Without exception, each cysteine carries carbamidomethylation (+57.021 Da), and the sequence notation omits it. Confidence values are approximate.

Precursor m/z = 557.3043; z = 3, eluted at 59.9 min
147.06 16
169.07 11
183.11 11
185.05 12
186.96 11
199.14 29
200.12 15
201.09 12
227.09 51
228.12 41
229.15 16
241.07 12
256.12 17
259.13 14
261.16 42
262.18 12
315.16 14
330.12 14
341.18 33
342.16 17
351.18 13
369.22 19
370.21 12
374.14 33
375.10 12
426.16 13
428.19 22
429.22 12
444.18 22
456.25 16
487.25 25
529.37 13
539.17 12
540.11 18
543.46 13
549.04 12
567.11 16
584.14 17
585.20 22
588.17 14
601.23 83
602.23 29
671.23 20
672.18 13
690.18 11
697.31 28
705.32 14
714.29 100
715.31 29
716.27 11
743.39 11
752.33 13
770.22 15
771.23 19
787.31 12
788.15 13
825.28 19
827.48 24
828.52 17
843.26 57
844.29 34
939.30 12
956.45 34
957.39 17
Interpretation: PASISEEELLNLINK
Conf.: near certain, 99%
Modified residues: none; Formula: C73H124N18O26; Calculated monoisotopic mass: 1668.8934 Da; Mass error: -1.4 ppm; Share of listed intensity explained: 52%; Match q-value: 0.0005; Protein: Bifunctional methylenetetrahydrofolate dehydrogenase/cyclohydrolase, mitochondrial (MTHFD2, P13995)
Interpreted peaks:
147.06 16 y1
169.07 11 b2
183.11 11 ?
185.05 12 ?
186.96 11 ?
199.14 29 ?
200.12 15 ?
201.09 12 ?
227.09 51 ?
228.12 41 ?
229.15 16 ?
241.07 12 ?
256.12 17 b3
259.13 14 ?
261.16 42 y2
262.18 12 ?
315.16 14 ?
330.12 14 ?
341.18 33 a4
342.16 17 ?
351.18 13 ?
369.22 19 b4
370.21 12 ?
374.14 33 y3
375.10 12 y3 M+1
426.16 13 ?
428.19 22 a5
429.22 12 ?
444.18 22 ?
456.25 16 b5
487.25 25 y4
529.37 13 ?
539.17 12 ?
540.11 18 ?
543.46 13 y9^2+
549.04 12 ?
567.11 16 ?
584.14 17 ?
585.20 22 b6
588.17 14 ?
601.23 83 y5
602.23 29 y5 M+1
671.23 20 ?
672.18 13 ?
690.18 11 ?
697.31 28 y6-17
705.32 14 b13^2+
714.29 100 b7 or y6
715.31 29 ?
716.27 11 ?
743.39 11 ?
752.33 13 ?
770.22 15 ?
771.23 19 ?
787.31 12 y14^2+
788.15 13 ?
825.28 19 b8-18
827.48 24 y7
828.52 17 ?
843.26 57 b8
844.29 34 b8 M+1
939.30 12 ?
956.45 34 y8 or b9
957.39 17 ?

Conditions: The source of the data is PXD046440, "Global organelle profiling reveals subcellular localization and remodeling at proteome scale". The study covers Homo sapiens and Human coronavirus OC43. The study maps the subcellular location of human proteins by immuno-capture of organelles and subcellular structures from HEK293 cells carrying CRISPR-introduced endogenous tags, followed by mass spectrometry. It also profiles how protein localization changes after infection with coronavirus OC43. A centrifugation-based nuclear/organelle/cytosol fractionation complements the immunoprecipitations. Native immunoprecipitation of endogenously tagged proteins from HEK293 cells, on-bead tryptic digestion; reverse-phase nanoLC (EasyNano 1200) coupled to Orbitrap Fusion Lumos. Sample details: strain: HEK293; material: cells. The protease used was trypsin. The instrument was Orbitrap Fusion Lumos, and the fragmentation method was HCD. Fragments were measured at unit resolution, so match them within 0.5 m/z.